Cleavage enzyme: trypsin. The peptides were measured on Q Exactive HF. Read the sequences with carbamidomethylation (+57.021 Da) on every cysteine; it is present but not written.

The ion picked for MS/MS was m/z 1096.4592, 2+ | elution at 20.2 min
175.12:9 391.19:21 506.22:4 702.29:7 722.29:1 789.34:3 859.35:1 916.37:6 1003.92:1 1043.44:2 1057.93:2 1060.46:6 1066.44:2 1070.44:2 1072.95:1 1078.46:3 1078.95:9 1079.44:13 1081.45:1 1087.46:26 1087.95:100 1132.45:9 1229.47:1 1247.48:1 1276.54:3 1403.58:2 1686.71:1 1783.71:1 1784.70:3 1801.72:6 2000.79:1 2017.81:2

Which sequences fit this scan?
1. QGSSVSQDRDSEGHSEDSER [0.99]

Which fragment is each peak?
y1: 175.12
y3: 391.19
y4: 506.22
y12++: 702.29
y6: 722.29
b8: 789.34
y7: 859.35
y8: 916.37
y18++: 1003.92
b10-NH3: 1043.44
b10: 1060.46
precursor-H2O++: 1087.46
precursor-NH3++: 1087.95
y10: 1132.45
y11-H2O: 1229.47
y11: 1247.48
b12: 1276.54
y12: 1403.58
b16: 1686.71
b17-H2O: 1783.71
b17-NH3: 1784.70
b17: 1801.72
b19: 2017.81

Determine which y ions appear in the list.
y1, y3, y4, y6, y7, y8, y10, y11, y12 and y18.